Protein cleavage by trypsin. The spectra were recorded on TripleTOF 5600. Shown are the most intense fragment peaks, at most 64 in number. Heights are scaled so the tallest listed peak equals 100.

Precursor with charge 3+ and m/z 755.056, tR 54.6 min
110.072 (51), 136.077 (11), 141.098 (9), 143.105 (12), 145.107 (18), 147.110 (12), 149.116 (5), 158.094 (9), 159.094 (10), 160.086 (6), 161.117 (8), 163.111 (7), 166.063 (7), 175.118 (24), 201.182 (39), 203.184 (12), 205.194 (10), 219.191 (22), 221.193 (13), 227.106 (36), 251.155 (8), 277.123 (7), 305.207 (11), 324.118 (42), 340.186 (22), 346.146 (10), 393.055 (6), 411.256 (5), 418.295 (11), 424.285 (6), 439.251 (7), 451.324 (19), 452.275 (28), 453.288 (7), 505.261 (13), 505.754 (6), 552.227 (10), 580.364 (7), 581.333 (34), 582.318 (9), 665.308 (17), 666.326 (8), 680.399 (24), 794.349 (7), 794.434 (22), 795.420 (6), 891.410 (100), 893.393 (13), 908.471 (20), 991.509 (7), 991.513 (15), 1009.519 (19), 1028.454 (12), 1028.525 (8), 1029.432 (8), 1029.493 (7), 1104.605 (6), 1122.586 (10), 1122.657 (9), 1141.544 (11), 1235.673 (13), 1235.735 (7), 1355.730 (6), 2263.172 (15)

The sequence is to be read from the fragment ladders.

Precursor m/z = 755.056, charge = 3+, neutral mass = 2262.146 Da.

Starting from water plus a proton (19.018), the y series reads from the C-terminus:
y1 175.118: +156.100 = R
y2 324.118: +149.000 = C(+45.99)
y4 552.227: +228.109 = a gap that could be D + L/I, or E + V, or M + P
y5 665.308: +113.081 = L/I
y6 794.349: +129.041 = E
y7 891.410: +97.061 = P
y8 1028.454: +137.044 = H
y9 1141.544: +113.090 = L/I
Final y -> MH+: 1121.61 = an unread stretch

Reading the b ions from the N-terminus, with a proton (1.007) as the start:
b1 452.275: +451.268 = F with the terminal +304.21
b2 581.333: +129.058 = E
b3 680.399: +99.066 = V
b4 794.434: +114.035 = N
b5 908.471: +114.037 = N
b6 1009.519: +101.048 = T
b8 1235.673: +226.154 = maybe L/I + L/I

From b 1009.519, y 1141.544 and the neutral mass: 113.10 = L/I

These steps get as far as [iTRAQ8plex]-FEVNNTLLHPEL[228.109]C[Methylthio]R, leaving the gaps open. I and L are not distinguished.

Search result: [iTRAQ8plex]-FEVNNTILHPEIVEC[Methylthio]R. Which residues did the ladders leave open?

228.109: VE, 228.111 by calculation
The peptide's calculated mass is 2262.144 Da.

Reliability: 99%
Fragment annotation: 891.410 = y7, 110.072 = imm H, 324.118 = y2, 581.333 = b2, 452.275 = b1, 175.118 = y1, 680.399 = b3, 340.186 = PEI internal, 794.434 = b4, 908.471 = b5, 1009.519 = b6, 665.308 = y5, 991.513 = b6-H2O, 1235.673 = b8, 1028.454 = y8, 1141.544 = y9, 552.227 = y4, 158.094 = y1-NH3, 794.349 = y6, 439.251 = PEIV internal, 1104.605 = b7-H2O, 424.285 = a1, 1355.730 = b9-NH3